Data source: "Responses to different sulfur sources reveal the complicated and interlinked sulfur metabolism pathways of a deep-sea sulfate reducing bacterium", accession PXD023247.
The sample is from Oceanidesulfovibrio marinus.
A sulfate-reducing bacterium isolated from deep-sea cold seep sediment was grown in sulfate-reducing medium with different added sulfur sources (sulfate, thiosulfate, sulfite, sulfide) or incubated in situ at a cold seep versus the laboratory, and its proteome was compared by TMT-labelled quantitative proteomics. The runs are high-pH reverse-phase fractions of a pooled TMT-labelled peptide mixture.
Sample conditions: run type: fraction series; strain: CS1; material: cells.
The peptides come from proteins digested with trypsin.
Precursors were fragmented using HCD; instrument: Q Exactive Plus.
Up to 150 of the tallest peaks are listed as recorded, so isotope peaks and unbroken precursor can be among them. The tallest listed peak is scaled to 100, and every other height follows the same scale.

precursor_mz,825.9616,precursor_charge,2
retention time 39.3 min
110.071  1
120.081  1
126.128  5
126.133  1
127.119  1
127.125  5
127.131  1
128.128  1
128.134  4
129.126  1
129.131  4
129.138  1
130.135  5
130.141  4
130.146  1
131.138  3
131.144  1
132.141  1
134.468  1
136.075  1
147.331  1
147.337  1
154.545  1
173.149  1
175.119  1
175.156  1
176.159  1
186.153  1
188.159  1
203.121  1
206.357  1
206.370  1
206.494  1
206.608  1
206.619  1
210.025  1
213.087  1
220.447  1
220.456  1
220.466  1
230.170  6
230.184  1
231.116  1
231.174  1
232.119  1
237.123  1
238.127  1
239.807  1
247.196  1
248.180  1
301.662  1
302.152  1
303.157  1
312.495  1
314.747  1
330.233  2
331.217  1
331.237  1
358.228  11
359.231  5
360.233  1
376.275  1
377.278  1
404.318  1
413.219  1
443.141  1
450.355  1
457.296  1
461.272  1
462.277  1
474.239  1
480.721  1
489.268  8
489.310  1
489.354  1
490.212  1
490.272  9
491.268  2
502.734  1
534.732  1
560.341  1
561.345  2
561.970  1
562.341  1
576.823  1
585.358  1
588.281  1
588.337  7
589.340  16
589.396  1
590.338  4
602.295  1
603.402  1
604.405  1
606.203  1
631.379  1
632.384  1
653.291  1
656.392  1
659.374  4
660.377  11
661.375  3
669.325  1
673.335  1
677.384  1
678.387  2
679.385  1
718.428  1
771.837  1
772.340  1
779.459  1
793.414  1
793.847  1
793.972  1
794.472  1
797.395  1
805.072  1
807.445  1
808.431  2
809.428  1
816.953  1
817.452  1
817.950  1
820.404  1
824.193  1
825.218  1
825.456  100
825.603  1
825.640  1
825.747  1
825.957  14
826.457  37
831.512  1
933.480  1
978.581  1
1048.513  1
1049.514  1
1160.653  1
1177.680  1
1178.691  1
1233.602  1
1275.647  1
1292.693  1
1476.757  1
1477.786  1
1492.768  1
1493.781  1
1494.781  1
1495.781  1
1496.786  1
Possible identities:
  [TMT6plex]-EN[Deamidated]QAFIDNLK[TMT6plex] - high, 99%
Mods: a TMT 6/10/11-plex tag on the N-terminus, deamidation on N2 and a TMT 6/10/11-plex tag on K10
Chemical formula: C68[13C]8H121N15[15N]2O23
Monoisotopic mass: 1649.9030 Da
Precursor mass error: +3.4 ppm
Intensity explained: 25%
Bond coverage: 9 of 9
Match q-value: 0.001
Protein's organism: Oceanidesulfovibrio marinus
Precursor neutral mass: 1649.909 Da
Peak assignments:
- F immonium, 120.08
- reporter ion, 126.13
- reporter ion, 126.13
- reporter ion, 127.12
- reporter ion, 127.13
- reporter ion, 127.13
- reporter ion, 128.13
- reporter ion, 128.13
- reporter ion, 129.13
- reporter ion, 129.13
- reporter ion, 129.14
- reporter ion, 130.14
- reporter ion, 130.14
- reporter ion, 130.15
- reporter ion, 131.14
- reporter ion, 131.14
- reporter ion 13C, 132.14
- cleaved tag, 230.17
- cleaved tag 13C, 231.17
- a1, 331.22
- y1, 376.28
- y1 13C, 377.28
- b2, 474.24
- y2, 489.35
- y8^2+, 589.34
- b3, 602.30
- y3, 603.40
- y3 13C, 604.41
- b4, 673.34
- y4, 718.43
- prec-H2O^2+, 816.95
- prec-NH3^2+, 817.45
- prec-NH3^2+ 13C, 817.95
- b5, 820.40
- prec^2+, 825.96
- y5, 831.51
- b6, 933.48
- y6, 978.58
- b7, 1048.51
- b7 13C, 1049.51
- y8-NH3, 1160.65
- y8, 1177.68
- y8 13C, 1178.69
- b9, 1275.65
- y9, 1292.69